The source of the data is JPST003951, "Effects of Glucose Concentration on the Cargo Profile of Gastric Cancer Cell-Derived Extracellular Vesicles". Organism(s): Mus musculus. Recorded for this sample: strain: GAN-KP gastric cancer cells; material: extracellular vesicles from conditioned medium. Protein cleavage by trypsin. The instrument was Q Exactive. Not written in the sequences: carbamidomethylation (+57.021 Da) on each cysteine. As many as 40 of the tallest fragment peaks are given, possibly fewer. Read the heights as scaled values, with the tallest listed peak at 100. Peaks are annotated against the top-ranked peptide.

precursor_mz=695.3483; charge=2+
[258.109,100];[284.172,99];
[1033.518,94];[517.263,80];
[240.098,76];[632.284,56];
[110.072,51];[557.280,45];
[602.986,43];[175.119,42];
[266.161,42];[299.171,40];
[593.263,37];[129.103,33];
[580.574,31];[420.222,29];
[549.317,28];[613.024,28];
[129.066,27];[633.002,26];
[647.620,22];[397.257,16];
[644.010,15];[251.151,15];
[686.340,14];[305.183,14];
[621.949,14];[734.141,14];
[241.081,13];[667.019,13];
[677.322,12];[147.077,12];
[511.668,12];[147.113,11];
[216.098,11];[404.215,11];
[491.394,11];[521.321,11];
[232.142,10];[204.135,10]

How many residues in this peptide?
Residue count: 12.

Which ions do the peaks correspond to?
175.119 -> y1, 420.222 -> y4, 557.280 -> y5, 404.215 -> y7^2, 1033.518 -> y9, 517.263 -> y9^2, 258.109 -> b2, 240.098 -> b2-H2O, 241.081 -> b2-NH3, 686.340 -> p-H2O^2, 251.151 -> internal-HL, 110.072 -> H immonium

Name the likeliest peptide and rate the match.
EQVPEHLHGSTR
Confidence: secure